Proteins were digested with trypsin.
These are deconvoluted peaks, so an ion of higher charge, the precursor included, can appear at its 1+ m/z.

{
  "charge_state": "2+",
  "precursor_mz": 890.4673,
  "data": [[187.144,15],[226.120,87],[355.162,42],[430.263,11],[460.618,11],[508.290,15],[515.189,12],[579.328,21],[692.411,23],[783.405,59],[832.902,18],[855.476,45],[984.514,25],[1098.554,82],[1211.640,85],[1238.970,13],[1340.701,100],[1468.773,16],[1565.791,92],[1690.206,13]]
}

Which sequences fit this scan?
TIPQELNEYLAYVAR
Probability: 99%
Competing matches: nothing close

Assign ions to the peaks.
  187.144 a2
  226.120 int PQ
  355.162 int PQE
  508.290 y4
  579.328 y5
  692.411 y6
  783.405 y13(2+)
  855.476 y7
  984.514 y8
  1098.554 y9
  1211.640 y10
  1340.701 y11
  1565.791 y13

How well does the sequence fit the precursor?
Calculated m/z 890.4674 implies an error of -0.1 ppm.

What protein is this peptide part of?
Serine/threonine-protein phosphatase 4 regulatory subunit 2 (LOC118267653, A0A9R0EIX6, Spodoptera frugiperda), residues 21 to 35; number of other genes with the same peptide: 2.